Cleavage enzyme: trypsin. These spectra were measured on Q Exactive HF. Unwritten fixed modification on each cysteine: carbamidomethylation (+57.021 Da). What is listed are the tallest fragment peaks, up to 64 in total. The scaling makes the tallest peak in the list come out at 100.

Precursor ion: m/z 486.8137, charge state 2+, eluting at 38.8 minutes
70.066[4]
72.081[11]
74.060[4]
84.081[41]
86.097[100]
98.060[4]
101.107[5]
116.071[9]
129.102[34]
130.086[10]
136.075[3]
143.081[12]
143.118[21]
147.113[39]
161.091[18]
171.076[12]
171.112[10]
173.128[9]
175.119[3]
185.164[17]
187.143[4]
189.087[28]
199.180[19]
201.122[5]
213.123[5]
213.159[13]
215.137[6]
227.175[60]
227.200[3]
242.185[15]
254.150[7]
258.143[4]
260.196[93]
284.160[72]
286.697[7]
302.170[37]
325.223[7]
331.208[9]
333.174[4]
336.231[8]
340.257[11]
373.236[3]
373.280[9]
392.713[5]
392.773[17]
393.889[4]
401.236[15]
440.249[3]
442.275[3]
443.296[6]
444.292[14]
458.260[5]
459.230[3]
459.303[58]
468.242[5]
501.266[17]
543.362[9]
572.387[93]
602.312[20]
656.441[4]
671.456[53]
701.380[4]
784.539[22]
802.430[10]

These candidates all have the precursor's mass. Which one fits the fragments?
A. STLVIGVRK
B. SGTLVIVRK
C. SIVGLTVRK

Final answer: A, STLVIGVRK. Counting the matched b and y ions gives 12 for A, 3 for B and 3 for C.

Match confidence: firm, 99%
Assigned peaks: 147.113: y1+ +K, 459.303: y4+ +GVR, 572.387: y5+ +I, 286.697: y5++, 671.456: y6+ +V, 336.231: y6++, 784.539: y7+ +L, 392.773: y7++, 443.296: y8++ +T, 189.087: b2+ +ST, 302.170: b3+ +L, 401.236: b4+ +V, 129.102: y1-H2O+, 130.086: y1-NH3+, 442.275: y4-NH3+, 171.076: b2-H2O+, 284.160: b3-H2O+, 161.091: a2+, 143.118: int(IG-CO), 171.112: int(IG), 185.164: int(LV-CO), 187.143: int(TL-CO), 213.159: int(LV), 215.137: int(TL), 72.081: immonium V, 74.060: immonium T, 84.081: immonium K-NH3, 86.097: immonium L/I, 101.107: immonium K